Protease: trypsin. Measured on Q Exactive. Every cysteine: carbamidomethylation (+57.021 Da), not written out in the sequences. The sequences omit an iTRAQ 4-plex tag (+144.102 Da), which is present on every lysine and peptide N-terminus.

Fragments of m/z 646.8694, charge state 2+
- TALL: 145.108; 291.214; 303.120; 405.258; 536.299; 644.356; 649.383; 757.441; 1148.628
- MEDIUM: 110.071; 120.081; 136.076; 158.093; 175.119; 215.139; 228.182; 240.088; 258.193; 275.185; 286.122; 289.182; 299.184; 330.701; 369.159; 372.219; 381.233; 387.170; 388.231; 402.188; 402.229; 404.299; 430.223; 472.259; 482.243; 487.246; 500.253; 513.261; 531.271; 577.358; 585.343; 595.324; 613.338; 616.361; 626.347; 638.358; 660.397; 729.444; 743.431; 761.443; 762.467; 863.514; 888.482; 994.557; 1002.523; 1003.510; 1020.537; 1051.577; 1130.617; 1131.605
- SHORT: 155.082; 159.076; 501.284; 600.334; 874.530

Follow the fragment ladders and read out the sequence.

Neutral precursor mass: 1291.724 Da, from m/z 646.8694 at charge 2+.

y ions, from the C-terminus, starting at water plus a proton (19.018):
y1 291.214: +272.196 = K(+144.10)
y2 405.258: +114.044 = N
y3 536.299: +131.041 = M
y4 649.383: +113.084 = L/I
y5 762.467: +113.084 = L/I
y6 863.514: +101.047 = T
y7 994.557: +131.043 = M
y8 1051.577: +57.020 = G
Whole peptide (MH+) minus the last y ion: 241.15 = P with the terminal +144.10

Start at 1.007 (a proton) and follow the b series from the N-terminus:
b2 299.184: +298.177 = a gap, perhaps G + P, after taking off the terminal +144.10
b3 430.223: +131.039 = M
b4 531.271: +101.048 = T
b5 644.356: +113.085 = L/I
b6 757.441: +113.085 = L/I
b7 888.482: +131.041 = M
b8 1002.523: +114.041 = N
Mass difference, last b ion to MH+ minus H2O: 272.20 = K(+144.10)

Matched to PGMTLLMNK, 1291.724 Da calc. The ladders do not distinguish L from I.

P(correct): 99%
Ion assignments: 291.21 y1, 405.26 y2, 536.30 y3, 649.38 y4, 762.47 y5, 863.51 y6, 994.56 y7, 1051.58 y8, 299.18 b2, 430.22 b3, 531.27 b4, 644.36 b5, 757.44 b6, 888.48 b7, 1002.52 b8, 388.23 y2-NH3, 513.26 b4-H2O, 626.35 b5-H2O, 402.23 a3, 616.36 a5, 729.44 a6, 638.36 parent-NH3++, 215.14 int. TL, 472.26 int. LLMN, 145.11 whole tag